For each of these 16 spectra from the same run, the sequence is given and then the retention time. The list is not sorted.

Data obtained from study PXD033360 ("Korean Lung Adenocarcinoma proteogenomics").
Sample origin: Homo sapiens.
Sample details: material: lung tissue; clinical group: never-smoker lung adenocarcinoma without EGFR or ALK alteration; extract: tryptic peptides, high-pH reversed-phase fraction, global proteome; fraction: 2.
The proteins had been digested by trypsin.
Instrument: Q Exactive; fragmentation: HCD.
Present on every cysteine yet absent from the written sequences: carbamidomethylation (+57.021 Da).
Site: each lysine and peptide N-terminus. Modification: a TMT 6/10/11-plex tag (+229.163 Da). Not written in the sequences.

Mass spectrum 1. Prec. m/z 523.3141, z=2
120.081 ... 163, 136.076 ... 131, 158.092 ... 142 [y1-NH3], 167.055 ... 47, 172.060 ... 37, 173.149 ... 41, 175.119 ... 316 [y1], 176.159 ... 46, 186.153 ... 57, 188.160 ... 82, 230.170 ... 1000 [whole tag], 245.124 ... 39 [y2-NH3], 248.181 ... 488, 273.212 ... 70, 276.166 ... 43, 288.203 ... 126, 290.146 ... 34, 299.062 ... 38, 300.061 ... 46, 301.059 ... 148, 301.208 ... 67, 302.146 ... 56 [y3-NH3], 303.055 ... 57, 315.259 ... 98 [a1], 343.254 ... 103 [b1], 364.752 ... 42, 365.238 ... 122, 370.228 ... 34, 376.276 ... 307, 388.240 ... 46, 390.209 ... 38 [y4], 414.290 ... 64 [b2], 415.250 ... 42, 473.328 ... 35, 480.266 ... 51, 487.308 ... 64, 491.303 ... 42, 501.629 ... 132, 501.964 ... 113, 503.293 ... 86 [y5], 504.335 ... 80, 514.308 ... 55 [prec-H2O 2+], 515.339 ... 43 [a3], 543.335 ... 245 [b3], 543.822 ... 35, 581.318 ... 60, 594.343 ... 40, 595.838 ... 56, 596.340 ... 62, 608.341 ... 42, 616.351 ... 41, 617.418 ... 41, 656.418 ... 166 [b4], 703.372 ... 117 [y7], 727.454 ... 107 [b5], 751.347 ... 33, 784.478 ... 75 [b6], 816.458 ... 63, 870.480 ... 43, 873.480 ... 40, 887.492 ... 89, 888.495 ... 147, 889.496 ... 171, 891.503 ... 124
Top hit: LAELAGSR
Reliability: 99%
Retention time: 116.2 min

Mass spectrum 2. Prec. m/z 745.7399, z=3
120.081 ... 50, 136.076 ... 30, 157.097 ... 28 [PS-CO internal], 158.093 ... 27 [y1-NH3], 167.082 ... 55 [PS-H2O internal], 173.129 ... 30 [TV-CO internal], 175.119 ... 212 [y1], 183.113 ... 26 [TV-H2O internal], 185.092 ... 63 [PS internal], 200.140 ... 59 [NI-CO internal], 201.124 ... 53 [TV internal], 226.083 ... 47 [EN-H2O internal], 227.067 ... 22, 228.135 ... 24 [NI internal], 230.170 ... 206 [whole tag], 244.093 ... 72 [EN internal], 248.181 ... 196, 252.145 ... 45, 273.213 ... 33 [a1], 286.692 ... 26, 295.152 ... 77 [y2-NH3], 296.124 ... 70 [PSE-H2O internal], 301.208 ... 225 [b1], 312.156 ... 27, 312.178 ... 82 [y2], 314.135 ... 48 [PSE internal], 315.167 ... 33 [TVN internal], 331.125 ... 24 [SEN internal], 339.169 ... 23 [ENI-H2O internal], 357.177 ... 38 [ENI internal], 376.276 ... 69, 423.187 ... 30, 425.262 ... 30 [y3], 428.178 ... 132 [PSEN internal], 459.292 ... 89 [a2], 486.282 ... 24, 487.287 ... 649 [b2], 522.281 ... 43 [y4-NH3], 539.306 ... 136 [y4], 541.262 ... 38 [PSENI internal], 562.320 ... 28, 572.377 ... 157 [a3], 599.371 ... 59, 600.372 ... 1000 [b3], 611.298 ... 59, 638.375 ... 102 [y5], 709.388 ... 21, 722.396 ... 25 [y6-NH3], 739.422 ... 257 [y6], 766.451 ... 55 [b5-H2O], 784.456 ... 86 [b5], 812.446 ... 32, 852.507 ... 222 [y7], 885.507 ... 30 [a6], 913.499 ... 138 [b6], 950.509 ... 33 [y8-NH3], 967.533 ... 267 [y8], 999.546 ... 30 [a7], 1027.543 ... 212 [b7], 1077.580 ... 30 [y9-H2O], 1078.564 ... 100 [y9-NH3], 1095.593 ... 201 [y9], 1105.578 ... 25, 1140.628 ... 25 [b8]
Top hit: AWIPSENIQDITVNIHR
Reliability: 99%
Retention time: 156.4 min

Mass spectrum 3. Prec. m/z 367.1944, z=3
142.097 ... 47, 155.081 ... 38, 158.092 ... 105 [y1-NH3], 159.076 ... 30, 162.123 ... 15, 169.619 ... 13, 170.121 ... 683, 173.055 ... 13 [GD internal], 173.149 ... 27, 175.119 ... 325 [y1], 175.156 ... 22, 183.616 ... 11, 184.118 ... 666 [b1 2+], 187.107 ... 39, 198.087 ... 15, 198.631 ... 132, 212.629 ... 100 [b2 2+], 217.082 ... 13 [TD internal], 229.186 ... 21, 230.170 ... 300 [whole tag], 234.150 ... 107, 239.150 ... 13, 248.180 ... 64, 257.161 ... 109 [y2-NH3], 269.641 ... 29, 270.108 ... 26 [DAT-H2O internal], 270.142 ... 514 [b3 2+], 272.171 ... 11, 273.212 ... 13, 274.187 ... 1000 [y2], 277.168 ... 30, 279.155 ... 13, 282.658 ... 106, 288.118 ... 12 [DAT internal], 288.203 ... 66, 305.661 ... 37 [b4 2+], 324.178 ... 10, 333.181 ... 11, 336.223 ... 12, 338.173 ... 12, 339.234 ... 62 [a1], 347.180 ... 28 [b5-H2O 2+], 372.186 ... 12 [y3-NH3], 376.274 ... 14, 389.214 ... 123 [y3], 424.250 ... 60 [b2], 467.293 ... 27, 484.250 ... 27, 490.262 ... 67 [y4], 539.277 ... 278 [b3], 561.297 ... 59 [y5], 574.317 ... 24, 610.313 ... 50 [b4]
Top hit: HGDATDVR
Reliability: 99%
Retention time: 51.2 min

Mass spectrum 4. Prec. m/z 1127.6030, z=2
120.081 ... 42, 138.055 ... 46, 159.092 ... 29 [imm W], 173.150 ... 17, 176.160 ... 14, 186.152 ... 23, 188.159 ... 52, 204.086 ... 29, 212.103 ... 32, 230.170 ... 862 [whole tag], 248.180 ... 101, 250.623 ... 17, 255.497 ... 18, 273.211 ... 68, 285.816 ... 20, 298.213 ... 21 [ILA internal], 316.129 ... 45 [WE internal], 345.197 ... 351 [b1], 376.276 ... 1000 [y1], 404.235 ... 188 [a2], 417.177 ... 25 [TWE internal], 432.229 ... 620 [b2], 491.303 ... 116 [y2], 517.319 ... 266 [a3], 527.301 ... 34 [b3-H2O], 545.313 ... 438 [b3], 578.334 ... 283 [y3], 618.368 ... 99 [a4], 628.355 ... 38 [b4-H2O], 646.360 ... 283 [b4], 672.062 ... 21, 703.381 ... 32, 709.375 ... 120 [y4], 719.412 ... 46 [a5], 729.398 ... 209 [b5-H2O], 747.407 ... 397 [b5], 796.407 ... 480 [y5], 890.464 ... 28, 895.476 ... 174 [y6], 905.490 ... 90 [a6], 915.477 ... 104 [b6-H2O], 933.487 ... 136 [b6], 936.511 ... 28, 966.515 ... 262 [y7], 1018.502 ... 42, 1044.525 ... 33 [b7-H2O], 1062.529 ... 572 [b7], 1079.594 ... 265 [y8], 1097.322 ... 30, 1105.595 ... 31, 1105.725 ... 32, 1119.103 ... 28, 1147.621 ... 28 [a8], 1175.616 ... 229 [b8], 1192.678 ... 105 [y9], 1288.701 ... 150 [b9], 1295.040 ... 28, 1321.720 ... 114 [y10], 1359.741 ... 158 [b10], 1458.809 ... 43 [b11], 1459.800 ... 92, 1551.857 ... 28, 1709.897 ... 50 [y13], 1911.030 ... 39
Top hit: DSITTWEILAVSMSDK
Reliability: 99%
Retention time: 178.6 min

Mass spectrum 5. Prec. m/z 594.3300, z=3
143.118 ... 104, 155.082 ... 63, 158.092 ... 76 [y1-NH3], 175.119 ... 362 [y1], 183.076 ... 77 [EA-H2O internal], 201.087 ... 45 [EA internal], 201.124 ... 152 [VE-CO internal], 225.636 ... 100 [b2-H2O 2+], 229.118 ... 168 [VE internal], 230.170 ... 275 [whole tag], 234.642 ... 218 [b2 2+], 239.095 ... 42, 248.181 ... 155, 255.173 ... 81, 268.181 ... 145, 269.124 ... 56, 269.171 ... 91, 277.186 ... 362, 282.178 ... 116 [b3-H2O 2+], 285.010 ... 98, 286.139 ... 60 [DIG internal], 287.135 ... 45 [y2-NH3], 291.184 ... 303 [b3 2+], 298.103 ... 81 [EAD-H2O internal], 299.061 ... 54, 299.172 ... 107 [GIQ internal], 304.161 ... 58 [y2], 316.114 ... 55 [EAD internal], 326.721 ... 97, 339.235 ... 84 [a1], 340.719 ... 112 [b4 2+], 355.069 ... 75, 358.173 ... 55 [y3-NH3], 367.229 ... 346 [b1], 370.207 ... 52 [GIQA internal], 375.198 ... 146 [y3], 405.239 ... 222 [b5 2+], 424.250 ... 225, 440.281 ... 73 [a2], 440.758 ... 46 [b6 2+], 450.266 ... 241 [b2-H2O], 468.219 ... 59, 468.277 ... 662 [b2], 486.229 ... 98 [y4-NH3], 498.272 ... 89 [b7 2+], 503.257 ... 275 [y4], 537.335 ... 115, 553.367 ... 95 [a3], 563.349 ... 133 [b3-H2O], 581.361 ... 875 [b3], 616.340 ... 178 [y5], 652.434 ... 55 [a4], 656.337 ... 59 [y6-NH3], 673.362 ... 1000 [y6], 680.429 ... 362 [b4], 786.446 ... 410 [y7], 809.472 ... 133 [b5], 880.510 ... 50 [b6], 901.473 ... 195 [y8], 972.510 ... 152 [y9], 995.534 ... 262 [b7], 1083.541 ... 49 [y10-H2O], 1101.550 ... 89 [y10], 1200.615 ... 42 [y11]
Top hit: HTLVEADIGIQAER
Reliability: 99%
Retention time: 117.6 min

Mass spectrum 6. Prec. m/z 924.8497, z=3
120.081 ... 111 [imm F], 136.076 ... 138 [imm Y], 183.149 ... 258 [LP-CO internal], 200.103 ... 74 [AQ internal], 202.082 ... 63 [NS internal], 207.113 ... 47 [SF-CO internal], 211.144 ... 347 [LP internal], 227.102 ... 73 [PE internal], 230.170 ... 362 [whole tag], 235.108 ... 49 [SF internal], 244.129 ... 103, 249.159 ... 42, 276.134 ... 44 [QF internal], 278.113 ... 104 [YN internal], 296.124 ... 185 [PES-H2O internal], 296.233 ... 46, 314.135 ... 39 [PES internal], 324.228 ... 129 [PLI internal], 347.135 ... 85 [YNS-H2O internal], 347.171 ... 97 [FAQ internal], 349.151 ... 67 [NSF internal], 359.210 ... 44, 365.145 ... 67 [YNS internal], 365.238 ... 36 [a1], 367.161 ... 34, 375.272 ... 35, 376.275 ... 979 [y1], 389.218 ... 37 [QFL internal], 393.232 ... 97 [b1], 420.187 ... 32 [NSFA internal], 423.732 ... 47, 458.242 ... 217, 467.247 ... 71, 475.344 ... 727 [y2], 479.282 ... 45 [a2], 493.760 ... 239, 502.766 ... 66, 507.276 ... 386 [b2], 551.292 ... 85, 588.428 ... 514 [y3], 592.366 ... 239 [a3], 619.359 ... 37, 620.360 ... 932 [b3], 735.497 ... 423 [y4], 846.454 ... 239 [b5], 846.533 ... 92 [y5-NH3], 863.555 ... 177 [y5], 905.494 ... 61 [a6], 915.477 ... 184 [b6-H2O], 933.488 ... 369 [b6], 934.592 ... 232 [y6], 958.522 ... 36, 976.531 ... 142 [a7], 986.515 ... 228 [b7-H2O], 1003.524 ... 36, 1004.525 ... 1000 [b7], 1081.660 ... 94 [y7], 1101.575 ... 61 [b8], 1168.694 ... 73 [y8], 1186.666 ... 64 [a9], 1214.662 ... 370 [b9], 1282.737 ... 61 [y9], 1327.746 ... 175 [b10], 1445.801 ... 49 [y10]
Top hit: YNLPESAPLIYNSFAQFLVK
Reliability: 99%
Retention time: 180.5 min

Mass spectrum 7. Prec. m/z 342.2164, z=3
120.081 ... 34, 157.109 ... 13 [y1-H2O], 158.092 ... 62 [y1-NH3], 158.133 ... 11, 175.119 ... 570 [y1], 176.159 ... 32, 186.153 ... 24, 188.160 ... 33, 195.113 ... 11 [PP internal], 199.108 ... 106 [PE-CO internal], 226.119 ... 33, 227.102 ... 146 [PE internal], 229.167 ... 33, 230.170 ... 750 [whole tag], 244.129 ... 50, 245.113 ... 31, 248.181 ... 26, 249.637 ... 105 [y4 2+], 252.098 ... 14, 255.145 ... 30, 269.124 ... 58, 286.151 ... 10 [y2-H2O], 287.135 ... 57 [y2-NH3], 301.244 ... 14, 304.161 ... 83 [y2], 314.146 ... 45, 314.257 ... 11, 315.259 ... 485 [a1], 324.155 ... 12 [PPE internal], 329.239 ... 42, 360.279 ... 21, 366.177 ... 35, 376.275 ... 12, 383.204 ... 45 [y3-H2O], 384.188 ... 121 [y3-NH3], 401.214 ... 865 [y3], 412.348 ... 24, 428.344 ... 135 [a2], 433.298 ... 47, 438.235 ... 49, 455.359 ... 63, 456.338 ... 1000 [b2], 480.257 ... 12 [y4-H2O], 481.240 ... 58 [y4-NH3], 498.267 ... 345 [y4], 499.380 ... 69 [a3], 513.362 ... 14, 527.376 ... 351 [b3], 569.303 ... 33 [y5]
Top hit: IIAPPER
Reliability: 99%
Retention time: 109.3 min

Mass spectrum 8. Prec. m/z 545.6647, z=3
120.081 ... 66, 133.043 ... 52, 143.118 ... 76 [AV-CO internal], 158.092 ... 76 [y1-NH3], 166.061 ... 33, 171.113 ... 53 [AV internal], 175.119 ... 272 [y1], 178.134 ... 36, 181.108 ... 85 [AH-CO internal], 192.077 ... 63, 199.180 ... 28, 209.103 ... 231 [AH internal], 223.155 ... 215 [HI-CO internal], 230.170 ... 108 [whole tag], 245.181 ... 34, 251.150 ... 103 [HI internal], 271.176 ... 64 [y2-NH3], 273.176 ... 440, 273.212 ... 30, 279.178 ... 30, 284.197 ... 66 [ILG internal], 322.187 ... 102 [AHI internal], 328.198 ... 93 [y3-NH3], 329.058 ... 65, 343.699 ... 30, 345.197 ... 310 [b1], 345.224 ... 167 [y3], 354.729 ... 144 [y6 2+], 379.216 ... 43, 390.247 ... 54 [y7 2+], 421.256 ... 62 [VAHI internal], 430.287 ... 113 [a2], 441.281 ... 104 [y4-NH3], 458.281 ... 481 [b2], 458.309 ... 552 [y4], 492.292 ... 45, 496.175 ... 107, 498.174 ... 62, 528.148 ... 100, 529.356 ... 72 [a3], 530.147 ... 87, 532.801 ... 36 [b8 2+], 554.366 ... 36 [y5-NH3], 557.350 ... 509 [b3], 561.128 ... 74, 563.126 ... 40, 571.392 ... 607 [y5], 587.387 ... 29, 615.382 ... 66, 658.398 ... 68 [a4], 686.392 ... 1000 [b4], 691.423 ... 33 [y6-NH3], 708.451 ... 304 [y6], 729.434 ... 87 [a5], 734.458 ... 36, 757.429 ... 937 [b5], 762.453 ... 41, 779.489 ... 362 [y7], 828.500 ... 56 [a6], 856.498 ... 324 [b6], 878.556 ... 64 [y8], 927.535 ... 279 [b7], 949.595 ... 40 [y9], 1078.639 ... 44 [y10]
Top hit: DLVEAVAHILGIR
Reliability: 99%
Retention time: 180.6 min

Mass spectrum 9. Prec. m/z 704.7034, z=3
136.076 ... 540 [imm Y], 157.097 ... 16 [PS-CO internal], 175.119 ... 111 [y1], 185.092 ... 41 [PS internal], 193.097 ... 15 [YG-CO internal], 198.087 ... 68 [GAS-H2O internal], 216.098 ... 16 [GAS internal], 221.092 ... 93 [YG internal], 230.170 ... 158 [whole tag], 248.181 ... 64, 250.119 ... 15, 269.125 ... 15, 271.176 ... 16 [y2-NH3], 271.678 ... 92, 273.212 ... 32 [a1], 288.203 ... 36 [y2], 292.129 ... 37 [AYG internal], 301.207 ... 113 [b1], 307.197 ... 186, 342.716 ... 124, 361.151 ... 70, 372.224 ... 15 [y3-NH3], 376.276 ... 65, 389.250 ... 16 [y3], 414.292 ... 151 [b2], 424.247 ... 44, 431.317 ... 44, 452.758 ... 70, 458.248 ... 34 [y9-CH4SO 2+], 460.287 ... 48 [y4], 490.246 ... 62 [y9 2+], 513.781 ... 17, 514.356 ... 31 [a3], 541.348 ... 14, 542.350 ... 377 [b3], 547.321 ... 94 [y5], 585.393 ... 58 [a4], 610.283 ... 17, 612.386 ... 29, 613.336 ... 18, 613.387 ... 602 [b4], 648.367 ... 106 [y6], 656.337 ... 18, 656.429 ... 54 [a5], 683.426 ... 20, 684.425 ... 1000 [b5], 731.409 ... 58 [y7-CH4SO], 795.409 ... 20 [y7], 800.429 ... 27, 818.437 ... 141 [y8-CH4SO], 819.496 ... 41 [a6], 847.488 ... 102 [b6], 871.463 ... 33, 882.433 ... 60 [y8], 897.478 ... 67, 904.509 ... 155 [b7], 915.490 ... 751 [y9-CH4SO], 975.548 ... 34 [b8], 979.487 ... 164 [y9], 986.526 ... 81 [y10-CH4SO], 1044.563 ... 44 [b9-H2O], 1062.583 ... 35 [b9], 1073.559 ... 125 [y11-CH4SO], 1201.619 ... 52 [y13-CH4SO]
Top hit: ALQAAYGASAPSM(ox)TSATLR
Reliability: 99%
Retention time: 122.1 min

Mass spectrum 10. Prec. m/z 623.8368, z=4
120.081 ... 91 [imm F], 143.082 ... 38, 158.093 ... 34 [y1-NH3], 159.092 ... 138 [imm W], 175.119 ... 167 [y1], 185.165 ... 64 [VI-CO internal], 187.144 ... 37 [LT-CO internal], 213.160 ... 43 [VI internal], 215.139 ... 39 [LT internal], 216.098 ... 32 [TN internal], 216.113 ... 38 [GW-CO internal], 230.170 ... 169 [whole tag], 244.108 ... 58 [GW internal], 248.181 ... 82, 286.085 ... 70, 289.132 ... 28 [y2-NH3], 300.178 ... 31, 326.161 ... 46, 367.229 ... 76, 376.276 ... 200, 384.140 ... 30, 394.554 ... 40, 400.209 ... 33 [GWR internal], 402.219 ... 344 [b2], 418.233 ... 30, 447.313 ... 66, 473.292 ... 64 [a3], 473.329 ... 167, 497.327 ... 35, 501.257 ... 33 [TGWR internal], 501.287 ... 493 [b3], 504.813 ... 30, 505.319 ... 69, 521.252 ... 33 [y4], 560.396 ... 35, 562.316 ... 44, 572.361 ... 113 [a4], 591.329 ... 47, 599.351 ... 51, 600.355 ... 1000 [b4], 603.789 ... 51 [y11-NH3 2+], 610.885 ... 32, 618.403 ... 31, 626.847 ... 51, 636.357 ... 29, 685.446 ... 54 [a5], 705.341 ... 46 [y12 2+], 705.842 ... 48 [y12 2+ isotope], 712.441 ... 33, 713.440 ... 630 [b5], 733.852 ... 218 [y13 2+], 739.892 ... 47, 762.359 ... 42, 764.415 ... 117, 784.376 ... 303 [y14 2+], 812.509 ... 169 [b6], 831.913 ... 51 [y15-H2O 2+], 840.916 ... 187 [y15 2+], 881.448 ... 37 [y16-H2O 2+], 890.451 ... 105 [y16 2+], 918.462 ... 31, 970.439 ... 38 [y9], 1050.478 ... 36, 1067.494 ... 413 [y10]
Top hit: GDVVIVLTGWRPGSGFTNTMR
Reliability: 99%
Retention time: 164.9 min

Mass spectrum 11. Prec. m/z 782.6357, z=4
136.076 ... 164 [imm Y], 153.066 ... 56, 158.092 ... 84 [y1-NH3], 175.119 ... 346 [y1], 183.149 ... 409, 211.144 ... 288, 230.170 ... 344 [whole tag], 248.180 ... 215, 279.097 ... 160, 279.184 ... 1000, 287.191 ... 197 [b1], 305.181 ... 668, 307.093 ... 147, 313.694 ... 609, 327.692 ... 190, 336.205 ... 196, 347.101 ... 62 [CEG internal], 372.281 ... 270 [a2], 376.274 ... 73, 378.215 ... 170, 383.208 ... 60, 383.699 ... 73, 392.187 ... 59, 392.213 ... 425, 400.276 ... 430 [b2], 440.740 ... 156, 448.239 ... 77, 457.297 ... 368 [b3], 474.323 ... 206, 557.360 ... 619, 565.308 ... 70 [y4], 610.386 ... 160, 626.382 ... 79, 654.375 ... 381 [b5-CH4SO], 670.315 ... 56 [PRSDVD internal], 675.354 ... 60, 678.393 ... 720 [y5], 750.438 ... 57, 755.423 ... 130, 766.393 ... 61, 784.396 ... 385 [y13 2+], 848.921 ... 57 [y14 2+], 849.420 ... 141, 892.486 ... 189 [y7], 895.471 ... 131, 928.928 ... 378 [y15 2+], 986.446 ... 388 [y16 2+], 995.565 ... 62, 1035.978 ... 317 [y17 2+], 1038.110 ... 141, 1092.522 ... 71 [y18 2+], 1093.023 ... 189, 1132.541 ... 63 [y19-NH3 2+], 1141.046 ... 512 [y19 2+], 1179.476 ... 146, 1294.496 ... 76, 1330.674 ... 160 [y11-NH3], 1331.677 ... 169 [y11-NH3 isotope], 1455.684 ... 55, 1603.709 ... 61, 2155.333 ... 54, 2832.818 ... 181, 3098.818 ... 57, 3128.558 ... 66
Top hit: GIGM(ox)NEPLVDCEGYPRSDVDLYQVR
Reliability: 90%
Retention time: 131.7 min

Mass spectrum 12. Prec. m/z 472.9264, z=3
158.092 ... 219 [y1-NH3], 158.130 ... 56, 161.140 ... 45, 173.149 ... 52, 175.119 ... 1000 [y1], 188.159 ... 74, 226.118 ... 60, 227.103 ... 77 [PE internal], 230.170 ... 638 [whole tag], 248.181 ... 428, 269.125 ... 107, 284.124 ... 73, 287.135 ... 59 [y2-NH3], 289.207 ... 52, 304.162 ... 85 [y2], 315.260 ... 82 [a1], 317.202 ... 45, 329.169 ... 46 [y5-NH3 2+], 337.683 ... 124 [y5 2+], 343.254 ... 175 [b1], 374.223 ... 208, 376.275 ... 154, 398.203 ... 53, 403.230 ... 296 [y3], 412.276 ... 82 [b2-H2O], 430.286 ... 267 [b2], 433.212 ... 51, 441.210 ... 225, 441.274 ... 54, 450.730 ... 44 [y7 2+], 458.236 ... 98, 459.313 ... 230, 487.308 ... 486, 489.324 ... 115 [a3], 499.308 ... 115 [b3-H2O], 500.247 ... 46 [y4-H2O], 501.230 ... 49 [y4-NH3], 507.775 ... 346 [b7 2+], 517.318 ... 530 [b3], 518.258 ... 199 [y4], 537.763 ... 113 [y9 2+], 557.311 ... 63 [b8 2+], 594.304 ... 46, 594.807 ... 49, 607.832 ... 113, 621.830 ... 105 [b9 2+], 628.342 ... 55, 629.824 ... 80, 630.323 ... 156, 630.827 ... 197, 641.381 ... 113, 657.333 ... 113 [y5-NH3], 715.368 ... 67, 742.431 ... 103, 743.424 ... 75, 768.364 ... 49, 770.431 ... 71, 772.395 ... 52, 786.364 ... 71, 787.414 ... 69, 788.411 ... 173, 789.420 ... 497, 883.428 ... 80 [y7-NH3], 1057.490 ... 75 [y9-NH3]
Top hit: LSSPERDVER
Reliability: 99%
Retention time: 82.8 min

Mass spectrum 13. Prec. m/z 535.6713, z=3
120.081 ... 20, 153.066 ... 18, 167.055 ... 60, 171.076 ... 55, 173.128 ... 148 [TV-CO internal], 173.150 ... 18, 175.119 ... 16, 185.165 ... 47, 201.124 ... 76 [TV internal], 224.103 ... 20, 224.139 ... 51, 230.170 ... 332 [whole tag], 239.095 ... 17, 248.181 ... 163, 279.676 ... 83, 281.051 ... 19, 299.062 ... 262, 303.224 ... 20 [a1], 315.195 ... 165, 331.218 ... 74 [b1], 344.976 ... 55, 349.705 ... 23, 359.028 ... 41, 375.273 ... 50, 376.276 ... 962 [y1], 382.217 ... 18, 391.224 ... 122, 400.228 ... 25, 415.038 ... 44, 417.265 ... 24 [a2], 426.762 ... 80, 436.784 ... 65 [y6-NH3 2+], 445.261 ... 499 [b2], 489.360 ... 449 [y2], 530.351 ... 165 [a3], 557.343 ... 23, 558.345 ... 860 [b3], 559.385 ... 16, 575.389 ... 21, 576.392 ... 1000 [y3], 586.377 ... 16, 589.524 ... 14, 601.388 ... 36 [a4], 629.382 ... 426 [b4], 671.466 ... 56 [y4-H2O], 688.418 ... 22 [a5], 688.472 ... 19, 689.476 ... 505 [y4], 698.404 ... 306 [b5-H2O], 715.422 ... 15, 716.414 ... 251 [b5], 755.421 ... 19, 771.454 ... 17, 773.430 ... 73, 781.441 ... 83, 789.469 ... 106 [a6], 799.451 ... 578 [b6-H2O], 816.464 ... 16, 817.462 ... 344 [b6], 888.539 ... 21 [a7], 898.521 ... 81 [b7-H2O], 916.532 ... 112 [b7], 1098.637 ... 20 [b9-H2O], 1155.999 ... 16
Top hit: TNLASTVLSLK
Reliability: 99%
Retention time: 160.5 min

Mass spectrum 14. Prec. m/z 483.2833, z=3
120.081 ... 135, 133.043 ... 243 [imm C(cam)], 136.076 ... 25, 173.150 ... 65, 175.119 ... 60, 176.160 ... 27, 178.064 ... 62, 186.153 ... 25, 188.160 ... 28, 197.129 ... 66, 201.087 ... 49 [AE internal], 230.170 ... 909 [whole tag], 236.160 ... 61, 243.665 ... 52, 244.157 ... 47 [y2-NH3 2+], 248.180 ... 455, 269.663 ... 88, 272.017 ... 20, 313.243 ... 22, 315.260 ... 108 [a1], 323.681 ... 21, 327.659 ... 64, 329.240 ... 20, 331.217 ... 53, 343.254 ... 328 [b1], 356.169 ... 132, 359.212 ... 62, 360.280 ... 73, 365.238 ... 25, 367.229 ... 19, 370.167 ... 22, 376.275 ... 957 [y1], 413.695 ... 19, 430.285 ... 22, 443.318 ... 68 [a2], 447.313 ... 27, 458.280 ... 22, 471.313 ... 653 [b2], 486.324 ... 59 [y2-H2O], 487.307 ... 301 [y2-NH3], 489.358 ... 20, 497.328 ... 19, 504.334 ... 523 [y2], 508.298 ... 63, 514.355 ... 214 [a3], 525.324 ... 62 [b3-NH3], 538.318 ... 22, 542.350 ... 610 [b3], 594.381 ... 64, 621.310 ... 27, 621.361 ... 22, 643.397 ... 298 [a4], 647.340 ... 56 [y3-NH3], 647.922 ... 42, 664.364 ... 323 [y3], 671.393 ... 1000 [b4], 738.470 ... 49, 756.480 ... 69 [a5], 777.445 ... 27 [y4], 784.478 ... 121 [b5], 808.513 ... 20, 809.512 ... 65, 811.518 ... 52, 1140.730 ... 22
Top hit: LQAELCQK
Reliability: 99%
Retention time: 121.1 min

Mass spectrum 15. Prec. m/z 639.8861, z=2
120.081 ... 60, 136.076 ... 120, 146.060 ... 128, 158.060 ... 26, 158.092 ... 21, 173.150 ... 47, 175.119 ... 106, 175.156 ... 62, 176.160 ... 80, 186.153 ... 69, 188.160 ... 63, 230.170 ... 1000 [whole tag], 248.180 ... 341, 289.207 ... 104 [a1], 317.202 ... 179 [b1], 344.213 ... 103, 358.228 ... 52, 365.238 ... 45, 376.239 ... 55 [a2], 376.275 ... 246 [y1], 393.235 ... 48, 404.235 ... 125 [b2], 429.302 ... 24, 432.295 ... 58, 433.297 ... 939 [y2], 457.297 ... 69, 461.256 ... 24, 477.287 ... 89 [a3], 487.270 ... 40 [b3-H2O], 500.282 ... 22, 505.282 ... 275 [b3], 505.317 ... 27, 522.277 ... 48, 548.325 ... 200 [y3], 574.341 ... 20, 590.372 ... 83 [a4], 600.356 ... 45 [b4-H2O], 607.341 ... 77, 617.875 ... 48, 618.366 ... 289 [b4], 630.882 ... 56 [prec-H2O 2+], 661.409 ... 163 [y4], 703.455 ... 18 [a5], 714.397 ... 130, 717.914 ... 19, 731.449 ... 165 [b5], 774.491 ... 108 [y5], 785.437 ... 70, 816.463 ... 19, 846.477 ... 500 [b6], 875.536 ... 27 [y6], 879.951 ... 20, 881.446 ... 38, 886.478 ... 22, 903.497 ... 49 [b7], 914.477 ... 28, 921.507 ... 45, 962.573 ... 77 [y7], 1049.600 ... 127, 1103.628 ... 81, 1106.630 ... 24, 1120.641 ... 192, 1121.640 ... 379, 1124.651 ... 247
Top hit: SSTLLDGK
Reliability: 99%
Retention time: 117.4 min

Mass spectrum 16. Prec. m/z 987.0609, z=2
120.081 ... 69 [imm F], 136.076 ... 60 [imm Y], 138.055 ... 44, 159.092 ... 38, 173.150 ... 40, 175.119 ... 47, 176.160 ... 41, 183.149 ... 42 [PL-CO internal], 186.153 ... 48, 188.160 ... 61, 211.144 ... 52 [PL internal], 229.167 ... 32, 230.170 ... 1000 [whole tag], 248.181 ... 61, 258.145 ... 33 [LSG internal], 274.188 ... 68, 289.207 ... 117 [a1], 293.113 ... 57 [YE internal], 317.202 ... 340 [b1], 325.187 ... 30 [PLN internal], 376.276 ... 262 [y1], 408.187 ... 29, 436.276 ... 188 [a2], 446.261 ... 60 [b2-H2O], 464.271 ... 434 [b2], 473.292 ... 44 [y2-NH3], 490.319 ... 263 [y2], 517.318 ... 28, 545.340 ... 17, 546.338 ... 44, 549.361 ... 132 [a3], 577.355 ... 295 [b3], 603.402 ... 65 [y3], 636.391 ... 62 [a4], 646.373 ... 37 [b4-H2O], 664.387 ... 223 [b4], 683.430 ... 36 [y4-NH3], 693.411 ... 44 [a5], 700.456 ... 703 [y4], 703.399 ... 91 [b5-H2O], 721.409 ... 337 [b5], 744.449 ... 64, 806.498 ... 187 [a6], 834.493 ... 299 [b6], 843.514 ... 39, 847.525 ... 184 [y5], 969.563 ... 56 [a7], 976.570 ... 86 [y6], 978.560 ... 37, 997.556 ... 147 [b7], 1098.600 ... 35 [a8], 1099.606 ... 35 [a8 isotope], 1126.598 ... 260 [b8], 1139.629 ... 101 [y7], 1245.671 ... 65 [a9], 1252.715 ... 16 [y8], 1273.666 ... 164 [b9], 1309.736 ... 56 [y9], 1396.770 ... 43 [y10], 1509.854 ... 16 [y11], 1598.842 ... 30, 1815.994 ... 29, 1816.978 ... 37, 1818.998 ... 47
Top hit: SFLSGLYEFPLNK
Reliability: 99%
Retention time: 174.4 min